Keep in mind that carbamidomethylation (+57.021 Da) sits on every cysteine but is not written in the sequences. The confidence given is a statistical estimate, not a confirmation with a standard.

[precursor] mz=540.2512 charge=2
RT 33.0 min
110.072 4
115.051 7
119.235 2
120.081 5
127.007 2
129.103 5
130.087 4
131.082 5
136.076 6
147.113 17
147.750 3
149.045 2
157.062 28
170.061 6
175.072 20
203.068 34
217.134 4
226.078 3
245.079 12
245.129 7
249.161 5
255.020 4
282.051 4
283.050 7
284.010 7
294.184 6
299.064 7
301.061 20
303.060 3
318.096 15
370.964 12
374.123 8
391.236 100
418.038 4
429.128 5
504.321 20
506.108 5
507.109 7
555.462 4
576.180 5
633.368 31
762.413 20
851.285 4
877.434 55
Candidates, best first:
- SDDEEIPFK [99%]
Modified residues: none
Error: +5.5 ppm
Bonds covered: 7 of 8
Source protein: E3 ubiquitin-protein ligase RNF113A (RNF113A, O15541)
Residues: 253-261
Observed mass: 1078.488 Da
Order taken from the database: S1-D2
Assigned peaks: 391.236 y3, 877.434 y7, 203.068 b2, 633.368 y5, 504.321 y4, 175.072 a2, 762.413 y6, 147.113 y1, 318.096 b3, 245.079 internal DE, 374.123 internal DEE, 245.129 internal PF, 294.184 y2, 120.081 immonium F, 129.103 y1-H2O, 576.180 b5, 429.128 b4-H2O, 217.134 internal PF-CO, 130.087 y1-NH3

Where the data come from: Organism: Homo sapiens. The data were collected using HCD fragmentation.